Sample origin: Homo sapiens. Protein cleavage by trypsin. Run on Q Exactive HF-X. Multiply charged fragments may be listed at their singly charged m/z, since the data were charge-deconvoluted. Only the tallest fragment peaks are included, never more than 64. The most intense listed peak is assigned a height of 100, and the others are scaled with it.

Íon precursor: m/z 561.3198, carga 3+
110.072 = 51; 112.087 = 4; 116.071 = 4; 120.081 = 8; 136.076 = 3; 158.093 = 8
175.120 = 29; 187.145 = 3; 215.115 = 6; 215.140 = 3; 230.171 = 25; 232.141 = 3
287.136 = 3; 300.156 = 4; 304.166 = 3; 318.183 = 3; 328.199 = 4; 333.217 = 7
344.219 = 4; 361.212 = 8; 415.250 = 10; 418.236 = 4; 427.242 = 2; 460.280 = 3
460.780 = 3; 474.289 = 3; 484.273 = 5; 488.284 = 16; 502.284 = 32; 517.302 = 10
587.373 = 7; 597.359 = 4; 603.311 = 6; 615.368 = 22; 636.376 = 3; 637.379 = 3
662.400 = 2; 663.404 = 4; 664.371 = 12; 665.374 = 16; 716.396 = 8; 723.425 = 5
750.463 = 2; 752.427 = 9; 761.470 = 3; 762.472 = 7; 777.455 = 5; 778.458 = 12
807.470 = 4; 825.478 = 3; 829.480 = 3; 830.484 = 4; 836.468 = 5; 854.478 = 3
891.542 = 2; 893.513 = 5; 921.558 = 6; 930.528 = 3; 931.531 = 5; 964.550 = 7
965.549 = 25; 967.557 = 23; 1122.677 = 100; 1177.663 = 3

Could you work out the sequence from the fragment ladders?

The precursor ion (m/z 561.3198, charge 3+) has a neutral mass of 1680.938 Da.

The y ions, taken from the C-terminus, build up from water plus a proton (19.018):
y1 175.120: +156.102 = R
y2 304.166: +129.046 = E
y4 488.284: +184.118 = a gap, perhaps A + L/I
y5 603.311: +115.027 = D
y6 716.396: +113.085 = L/I
y7 829.480: +113.084 = L/I
y8 930.528: +101.048 = T
Gap between the last y ion and the whole peptide (MH+): 751.42 = an unassigned stretch

b series, N-terminal end first, starting from the mass of a proton (1.007):
b2 415.250: +414.243 = a gap, perhaps A + N, or G + Q, after taking off the terminal +229.16
b3 502.284: +87.034 = S
b4 615.368: +113.084 = L/I
b5 752.427: +137.059 = H

Partial sequence: {414.243}SLHTLLD{184.118}ER. L = Leu or Ile.

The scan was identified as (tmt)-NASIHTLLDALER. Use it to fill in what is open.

Gap 414.243 -> (tmt)-NA (414.243)
Gap 184.118 -> AL (184.121)
Its calculated mass is 1680.936 Da, and the precursor gives 1680.938.

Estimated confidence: secure
Peak identities: 175.120 (y1), 304.166 (y2), 488.284 (y4), 603.311 (y5), 716.396 (y6), 829.480 (y7), 930.528 (y8), 415.250 (b2), 502.284 (b3), 615.368 (b4), 752.427 (b5), 427.242 (b6++), 158.093 (y1-NH3), 287.136 (y2-NH3), 484.273 (b3-H2O), 597.359 (b4-H2O), 418.236 (b6-H2O++), 474.289 (a3), 587.373 (a4), 300.156 (int LDA), 110.072 (immonium H), 112.087 (immonium R-NH3), 230.171 (tag ion)